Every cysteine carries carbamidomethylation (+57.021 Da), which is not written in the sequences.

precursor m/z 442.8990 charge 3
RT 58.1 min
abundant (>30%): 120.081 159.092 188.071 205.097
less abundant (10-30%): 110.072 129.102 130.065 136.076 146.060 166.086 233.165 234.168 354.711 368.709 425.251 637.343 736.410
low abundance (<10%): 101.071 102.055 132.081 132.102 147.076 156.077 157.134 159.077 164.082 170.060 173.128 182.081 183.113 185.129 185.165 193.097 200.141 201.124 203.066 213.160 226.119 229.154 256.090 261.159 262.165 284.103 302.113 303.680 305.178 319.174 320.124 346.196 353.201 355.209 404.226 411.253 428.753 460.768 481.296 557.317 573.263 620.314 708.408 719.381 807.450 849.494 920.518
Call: KSHQGVVIASDW - 99%
Elemental formula: C59H91N17O18
Monoisotopic mass: 1325.6728 Da
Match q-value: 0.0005
Protein match: WD repeat-containing protein 37 (WDR37, Q9Y2I8)
Residues: 278-289
Taxon: Homo sapiens
Observed mass: 1325.675 Da
Order not fixed by the main ion series: K1-V6
Ion assignments: 101.071 is imm. Q, 110.072 is imm. H, 159.092 is imm. W, 205.097 is y1, 302.113 is y2-H2O, 319.174 is b6^2+, 320.124 is y2, 368.709 is b7^2+, 425.251 is b8^2+, 460.768 is b9^2+, 573.263 is y5-H2O, 620.314 is b6-NH3, 637.343 is b6, 719.381 is b7-NH3, 736.410 is b7, 849.494 is b8

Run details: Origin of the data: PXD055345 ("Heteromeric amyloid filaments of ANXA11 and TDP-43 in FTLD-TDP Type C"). The biological source of the sample is Homo sapiens. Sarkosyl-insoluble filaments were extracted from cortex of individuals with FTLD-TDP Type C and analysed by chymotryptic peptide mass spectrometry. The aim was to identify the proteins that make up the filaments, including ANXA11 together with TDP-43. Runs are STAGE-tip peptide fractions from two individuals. Sample details: material: prefrontal cortex, sarkosyl-insoluble filament extract; clinical group: FTLD-TDP type C; extract: sarkosyl-insoluble, chymotrypsin digest; fraction: 2. The digestion used chymotrypsin. Instrument: Q Exactive Plus; fragmentation: HCD.